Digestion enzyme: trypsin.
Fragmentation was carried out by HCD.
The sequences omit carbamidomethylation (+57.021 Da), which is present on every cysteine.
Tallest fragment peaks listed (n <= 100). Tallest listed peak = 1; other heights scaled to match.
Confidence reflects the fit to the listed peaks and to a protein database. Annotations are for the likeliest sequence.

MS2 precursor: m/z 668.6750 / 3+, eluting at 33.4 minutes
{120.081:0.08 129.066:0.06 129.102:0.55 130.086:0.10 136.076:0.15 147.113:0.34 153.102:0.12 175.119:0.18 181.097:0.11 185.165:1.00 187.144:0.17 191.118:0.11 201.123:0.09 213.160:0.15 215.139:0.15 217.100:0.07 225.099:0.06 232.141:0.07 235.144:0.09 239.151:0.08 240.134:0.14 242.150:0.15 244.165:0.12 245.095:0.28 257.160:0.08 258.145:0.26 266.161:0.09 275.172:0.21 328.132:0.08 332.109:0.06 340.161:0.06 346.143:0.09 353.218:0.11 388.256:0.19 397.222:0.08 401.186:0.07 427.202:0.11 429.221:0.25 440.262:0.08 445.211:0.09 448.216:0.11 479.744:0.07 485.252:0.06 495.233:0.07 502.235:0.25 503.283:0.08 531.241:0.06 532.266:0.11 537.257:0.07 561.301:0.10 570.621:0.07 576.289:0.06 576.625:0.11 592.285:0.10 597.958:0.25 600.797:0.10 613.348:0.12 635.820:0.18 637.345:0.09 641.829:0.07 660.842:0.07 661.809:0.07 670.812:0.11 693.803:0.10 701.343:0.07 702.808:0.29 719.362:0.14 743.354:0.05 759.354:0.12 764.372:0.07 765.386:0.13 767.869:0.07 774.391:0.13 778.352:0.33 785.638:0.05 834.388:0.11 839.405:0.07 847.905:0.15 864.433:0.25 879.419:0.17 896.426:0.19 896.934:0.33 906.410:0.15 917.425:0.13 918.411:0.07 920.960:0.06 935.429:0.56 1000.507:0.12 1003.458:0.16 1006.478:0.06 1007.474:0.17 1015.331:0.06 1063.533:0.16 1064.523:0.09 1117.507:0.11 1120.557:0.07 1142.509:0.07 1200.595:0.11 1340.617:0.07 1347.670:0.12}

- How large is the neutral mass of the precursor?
  2003.003 Da, where the mass equals 3 times (m/z − 1.00728).

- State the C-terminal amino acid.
  The residue is lysine (K).

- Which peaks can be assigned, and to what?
  147.113 (y_1); 275.172 (y_2); 388.256 (y_3); 503.283 (y_4); 719.362 (y_6); 834.388 (y_7); 935.429 (y_8); 1063.533 (y_9); 532.266 (y_9 2+); 1200.595 (y_10); 600.797 (y_10 2+); 1347.670 (y_11); 774.391 (y_13 2+); 847.905 (y_14 2+); 896.426 (y_15 2+); 597.958 (y_15 3+); 213.160 (b_2); 129.102 (y_1-H2O); 130.086 (y_1-NH3); 257.160 (y_2-H2O); 258.145 (y_2-NH3); 701.343 (y_6-H2O); 917.425 (y_8-H2O); 918.411 (y_8-NH3); 592.285 (y_10-NH3 2+); 765.386 (y_13-H2O 2+); 839.405 (y_14-NH3 2+); 864.433 (y_15-CH4SO 2+); 920.960 (b_16-NH3 2+); 185.165 (a_2); 328.132 (int PM[Oxidation]T-H2O); 332.109 (int DSE); 346.143 (int PM[Oxidation]T); 445.211 (int VPM[Oxidation]T); 485.252 (int TVFH); 120.081 (imm. F); 896.934 (y_15 2+ isotope)

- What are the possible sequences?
  LVPM[Oxidation]TVFHKTDSEDLQK (secure)